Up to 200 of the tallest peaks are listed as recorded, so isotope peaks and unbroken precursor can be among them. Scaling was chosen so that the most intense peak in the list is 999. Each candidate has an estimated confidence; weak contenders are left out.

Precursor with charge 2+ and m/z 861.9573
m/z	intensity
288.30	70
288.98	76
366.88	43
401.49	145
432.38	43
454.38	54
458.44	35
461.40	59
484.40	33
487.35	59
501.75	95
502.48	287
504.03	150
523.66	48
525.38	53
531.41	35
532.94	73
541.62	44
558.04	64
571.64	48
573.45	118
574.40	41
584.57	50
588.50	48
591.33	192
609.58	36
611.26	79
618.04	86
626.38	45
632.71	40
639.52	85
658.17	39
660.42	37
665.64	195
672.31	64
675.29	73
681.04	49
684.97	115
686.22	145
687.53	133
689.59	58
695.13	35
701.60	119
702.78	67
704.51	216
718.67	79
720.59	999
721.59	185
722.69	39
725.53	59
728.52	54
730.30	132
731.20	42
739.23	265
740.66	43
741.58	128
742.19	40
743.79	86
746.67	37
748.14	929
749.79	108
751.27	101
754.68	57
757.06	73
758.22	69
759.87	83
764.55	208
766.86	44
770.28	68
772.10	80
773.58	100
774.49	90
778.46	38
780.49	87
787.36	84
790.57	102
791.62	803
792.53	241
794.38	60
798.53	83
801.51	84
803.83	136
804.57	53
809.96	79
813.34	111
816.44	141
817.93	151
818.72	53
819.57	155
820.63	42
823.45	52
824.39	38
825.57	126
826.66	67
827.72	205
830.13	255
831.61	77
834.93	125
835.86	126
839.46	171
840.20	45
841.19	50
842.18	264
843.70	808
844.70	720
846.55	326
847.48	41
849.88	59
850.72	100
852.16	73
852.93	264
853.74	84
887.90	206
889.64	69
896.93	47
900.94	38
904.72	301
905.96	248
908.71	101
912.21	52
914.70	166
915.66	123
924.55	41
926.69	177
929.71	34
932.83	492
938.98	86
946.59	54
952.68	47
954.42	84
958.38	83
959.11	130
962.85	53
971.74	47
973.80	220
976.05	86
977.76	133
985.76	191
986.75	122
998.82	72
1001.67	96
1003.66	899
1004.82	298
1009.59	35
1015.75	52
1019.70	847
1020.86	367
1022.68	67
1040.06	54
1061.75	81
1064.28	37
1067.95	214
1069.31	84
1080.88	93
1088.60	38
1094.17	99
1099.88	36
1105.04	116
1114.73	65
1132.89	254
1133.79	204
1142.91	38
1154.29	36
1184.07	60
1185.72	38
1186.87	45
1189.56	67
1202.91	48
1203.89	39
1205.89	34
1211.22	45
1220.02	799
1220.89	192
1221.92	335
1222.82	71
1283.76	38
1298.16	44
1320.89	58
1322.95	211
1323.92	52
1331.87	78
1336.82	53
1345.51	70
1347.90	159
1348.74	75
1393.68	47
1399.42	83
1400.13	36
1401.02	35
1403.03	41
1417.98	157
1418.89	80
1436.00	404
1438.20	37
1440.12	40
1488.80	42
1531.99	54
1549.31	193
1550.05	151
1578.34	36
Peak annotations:
ion	m/z
y5	720.59
y12++	748.14
b9	1003.66
y8	1019.70
y6	791.62
y10	1220.02
b8	932.83
b12	1436.00
y8 13C	1020.86
b10	1221.92
y7	904.72
b9 13C	1004.82
y4	502.48
y9	1132.89
y6 13C	792.53
b6	704.51
b11	1322.95
y9 13C	1133.79
y10 13C	1220.89
b5	591.33
b9-H2O	985.76
y5 13C	721.59
b8-H2O	914.70
y11	1347.90
b7	819.57
y3	401.49
b6-NH3	687.53
b9-H2O 13C	986.75
b5-H2O	573.45
y6-H2O	773.58
b7-H2O	801.51
y11 13C	1348.74
b10 13C	1222.82
y2	288.30
b4-NH3	487.35
b13-NH3	1531.99
b11 13C	1323.92
b7 13C	820.63
Assignment: DIFQSLDLAW(diox)TLLR 90%
Mods: dioxidation on W10; Explained intensity: 43%; Backbone bonds with an ion: 11 of 13; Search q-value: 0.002; Precursor neutral mass: 1721.900 Da

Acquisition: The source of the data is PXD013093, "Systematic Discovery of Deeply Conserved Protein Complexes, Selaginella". Source organism: Selaginella moellendorffii. Digestion of the proteins employed trypsin. MS/MS acquired on Orbitrap Fusion Lumos. MS2 resolution: low (0.5 m/z tolerance).